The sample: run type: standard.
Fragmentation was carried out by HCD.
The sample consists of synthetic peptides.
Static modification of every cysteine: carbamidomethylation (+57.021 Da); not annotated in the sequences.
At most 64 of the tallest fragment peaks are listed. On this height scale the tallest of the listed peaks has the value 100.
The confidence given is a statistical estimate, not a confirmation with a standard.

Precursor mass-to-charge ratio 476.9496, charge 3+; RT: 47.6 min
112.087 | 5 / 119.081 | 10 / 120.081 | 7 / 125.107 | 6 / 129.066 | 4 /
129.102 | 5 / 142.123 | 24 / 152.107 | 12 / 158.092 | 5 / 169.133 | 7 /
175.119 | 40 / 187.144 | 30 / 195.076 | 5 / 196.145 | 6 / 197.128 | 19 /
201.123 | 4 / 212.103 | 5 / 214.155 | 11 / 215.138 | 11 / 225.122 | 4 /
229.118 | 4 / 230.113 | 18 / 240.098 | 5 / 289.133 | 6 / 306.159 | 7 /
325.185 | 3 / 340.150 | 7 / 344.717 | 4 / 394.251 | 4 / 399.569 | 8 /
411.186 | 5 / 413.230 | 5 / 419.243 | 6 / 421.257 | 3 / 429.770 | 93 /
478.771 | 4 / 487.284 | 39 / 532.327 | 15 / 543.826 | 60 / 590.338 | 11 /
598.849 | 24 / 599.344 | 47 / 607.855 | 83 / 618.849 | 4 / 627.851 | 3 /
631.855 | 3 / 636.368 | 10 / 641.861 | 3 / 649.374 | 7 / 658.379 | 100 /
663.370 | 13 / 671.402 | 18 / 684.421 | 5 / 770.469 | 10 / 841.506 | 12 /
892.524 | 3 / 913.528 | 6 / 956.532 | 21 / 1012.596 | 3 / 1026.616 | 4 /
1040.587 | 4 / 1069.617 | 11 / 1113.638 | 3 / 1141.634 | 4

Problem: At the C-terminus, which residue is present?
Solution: Arginine, R.

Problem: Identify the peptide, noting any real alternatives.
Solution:
  LTQLDAVRLLMR - 99%

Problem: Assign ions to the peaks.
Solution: [(175.119, "y1"), (306.159, "y2"), (419.243, "y3"), (532.327, "y4"), (344.717, "y5 2+"), (394.251, "y6 2+"), (429.770, "y7 2+"), (487.284, "y8 2+"), (543.826, "y9 2+"), (607.855, "y10 2+"), (658.379, "y11 2+"), (215.138, "b2"), (158.092, "y1-NH3"), (289.133, "y2-NH3"), (671.402, "y5-NH3"), (770.469, "y6-NH3"), (841.506, "y7-NH3"), (421.257, "y7-NH3 2+"), (956.532, "y8-NH3"), (478.771, "y8-NH3 2+"), (1069.617, "y9-NH3"), (598.849, "y10-H2O 2+"), (599.344, "y10-NH3 2+"), (649.374, "y11-H2O 2+"), (197.128, "b2-H2O"), (325.185, "b3-H2O"), (187.144, "a2"), (201.123, "internal LD-CO"), (212.103, "internal TQ-H2O"), (229.118, "internal LD"), (230.113, "internal TQ"), (112.087, "imm(R-NH3)")]

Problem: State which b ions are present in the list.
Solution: b2.

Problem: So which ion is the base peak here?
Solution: Ion: y11 2+. m/z: 658.379. Corresponds to the last 11 residues (TQLDAVRLLMR), charge 2+.

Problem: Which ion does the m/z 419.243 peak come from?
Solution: The signal at m/z 419.243 is annotated y3: the last 3 residues (LMR), charge 1+.

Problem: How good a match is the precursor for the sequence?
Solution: Theoretical m/z 476.9500; mass error -0.9 ppm.